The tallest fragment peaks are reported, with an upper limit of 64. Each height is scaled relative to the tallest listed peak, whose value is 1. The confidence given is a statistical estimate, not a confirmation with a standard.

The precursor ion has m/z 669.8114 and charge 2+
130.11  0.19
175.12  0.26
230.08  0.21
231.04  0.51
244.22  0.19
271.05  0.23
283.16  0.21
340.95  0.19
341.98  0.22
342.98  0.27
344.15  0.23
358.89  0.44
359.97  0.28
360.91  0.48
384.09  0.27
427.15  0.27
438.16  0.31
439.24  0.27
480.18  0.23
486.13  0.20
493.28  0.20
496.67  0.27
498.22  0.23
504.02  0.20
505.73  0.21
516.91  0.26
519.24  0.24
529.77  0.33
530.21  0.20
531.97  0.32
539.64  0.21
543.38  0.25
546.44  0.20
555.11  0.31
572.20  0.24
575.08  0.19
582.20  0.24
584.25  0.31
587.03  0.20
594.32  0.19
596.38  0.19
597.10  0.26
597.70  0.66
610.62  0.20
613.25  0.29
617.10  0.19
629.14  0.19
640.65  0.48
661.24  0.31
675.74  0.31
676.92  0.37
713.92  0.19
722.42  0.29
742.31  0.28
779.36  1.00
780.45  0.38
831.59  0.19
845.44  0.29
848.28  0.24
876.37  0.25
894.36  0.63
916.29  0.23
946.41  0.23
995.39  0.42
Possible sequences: {"DDLTDGGATQFAK": "near certain, 99%"}
Mods: none
Formula: C56H87N15O23
Theoretical neutral mass: 1337.6099 Da
Share of listed intensity explained: 31%
Bond coverage: 7 of 12
Source protein: Lipoyl synthase (lipA, Q113W4)
Neutral mass: 1337.608 Da
Peak labels: 231.04 (b2+); 344.15 (b3+); 427.15 (b4-H2O+); 493.28 (y4+); 498.22 (y10++); 555.11 (y11++); 594.32 (y5+); 617.10 (b6+); 661.24 (precursor-H2O++); 722.42 (y7+); 779.36 (y8+); 780.45 (y8+ isotope); 876.37 (y9-H2O+); 894.36 (y9+); 946.41 (a10+); 995.39 (y10+)

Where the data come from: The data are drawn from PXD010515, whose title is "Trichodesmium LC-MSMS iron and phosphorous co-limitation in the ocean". Sample organism: Trichodesmium erythraeum IMS101. Recorded for this sample: strain: IMS101. Digestion: trypsin. Tandem mass spectra were obtained on Orbitrap Fusion. Fragment tolerance: 0.5 m/z.